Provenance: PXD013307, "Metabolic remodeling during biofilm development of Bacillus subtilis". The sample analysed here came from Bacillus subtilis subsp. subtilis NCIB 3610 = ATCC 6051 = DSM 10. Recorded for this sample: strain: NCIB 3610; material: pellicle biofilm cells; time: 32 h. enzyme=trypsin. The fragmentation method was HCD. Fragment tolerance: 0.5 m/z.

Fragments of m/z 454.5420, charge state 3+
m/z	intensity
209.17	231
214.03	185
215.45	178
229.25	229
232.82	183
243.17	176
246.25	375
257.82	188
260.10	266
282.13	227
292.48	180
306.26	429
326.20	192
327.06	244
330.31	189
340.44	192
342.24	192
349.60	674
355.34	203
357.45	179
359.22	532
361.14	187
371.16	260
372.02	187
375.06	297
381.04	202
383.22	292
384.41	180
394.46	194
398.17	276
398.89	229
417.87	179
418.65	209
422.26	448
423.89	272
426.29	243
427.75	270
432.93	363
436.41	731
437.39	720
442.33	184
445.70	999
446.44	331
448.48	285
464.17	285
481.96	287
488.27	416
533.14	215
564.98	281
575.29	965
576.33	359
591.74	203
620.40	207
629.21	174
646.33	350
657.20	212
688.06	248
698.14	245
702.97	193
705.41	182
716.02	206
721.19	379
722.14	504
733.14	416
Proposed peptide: HAGESM[Oxidation]SASEIAR
Probability: 0.99
Modifications: oxidation on M6 | Calculated monoisotopic mass: 1360.6041 Da | Error: +0.0 ppm | Neutral mass: 1360.604 Da
Fragment annotation:
209.17	231	b2
214.03	185	n/a
215.45	178	n/a
229.25	229	n/a
232.82	183	n/a
243.17	176	n/a
246.25	375	y2
257.82	188	n/a
260.10	266	n/a
282.13	227	n/a
292.48	180	n/a
306.26	429	n/a
326.20	192	n/a
327.06	244	n/a
330.31	189	n/a
340.44	192	n/a
342.24	192	y3-NH3
349.60	674	n/a
355.34	203	n/a
357.45	179	n/a
359.22	532	y3
361.14	187	n/a
371.16	260	n/a
372.02	187	n/a
375.06	297	n/a
381.04	202	n/a
383.22	292	n/a
384.41	180	n/a
394.46	194	n/a
398.17	276	n/a
398.89	229	n/a
417.87	179	n/a
418.65	209	n/a
422.26	448	n/a
423.89	272	n/a
426.29	243	n/a
427.75	270	n/a
432.93	363	n/a
436.41	731	n/a
437.39	720	n/a
442.33	184	n/a
445.70	999	n/a
446.44	331	n/a
448.48	285	n/a
464.17	285	b5-H2O
481.96	287	n/a
488.27	416	y4
533.14	215	n/a
564.98	281	n/a
575.29	965	y5
576.33	359	y5 isotope
591.74	203	n/a
620.40	207	n/a
629.21	174	b6
646.33	350	y6
657.20	212	n/a
688.06	248	n/a
698.14	245	n/a
702.97	193	n/a
705.41	182	n/a
716.02	206	n/a
721.19	379	n/a
722.14	504	n/a
733.14	416	n/a